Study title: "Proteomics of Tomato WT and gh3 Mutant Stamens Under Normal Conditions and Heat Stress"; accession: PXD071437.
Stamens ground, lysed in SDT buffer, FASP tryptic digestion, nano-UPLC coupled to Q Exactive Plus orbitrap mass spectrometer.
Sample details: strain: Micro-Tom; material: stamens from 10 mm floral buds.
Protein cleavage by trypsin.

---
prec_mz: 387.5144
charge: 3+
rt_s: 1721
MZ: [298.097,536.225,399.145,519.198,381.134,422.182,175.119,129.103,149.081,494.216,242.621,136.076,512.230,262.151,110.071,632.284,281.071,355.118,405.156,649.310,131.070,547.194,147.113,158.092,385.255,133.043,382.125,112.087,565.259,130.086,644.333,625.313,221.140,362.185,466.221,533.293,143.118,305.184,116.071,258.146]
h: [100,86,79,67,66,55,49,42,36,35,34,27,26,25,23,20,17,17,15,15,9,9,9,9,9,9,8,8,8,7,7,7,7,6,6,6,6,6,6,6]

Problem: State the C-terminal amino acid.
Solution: R (arginine).

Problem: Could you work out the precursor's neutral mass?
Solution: Mass (neutral) 1159.521 Da, computed as (m/z − 1.00728) × 3.

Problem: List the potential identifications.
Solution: C(+57.02)HTILNC(+57.02)SR [99%]

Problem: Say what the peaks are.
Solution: 110.071 -> immonium H, 112.087 -> immonium R-NH3, 133.043 -> a1, 158.092 -> y1-NH3, 175.119 -> y1, 262.151 -> y2, 298.097 -> b2, 381.134 -> b3-H2O, 399.145 -> b3, 405.156 -> y3-NH3, 422.182 -> y3, 494.216 -> b4-H2O, 512.230 -> b4, 519.198 -> y4-NH3, 536.225 -> y4, 625.313 -> b5, 632.284 -> y5-NH3, 649.310 -> y5

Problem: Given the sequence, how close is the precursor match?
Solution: Calculation gives m/z 387.5148, hence an error of -1.1 ppm.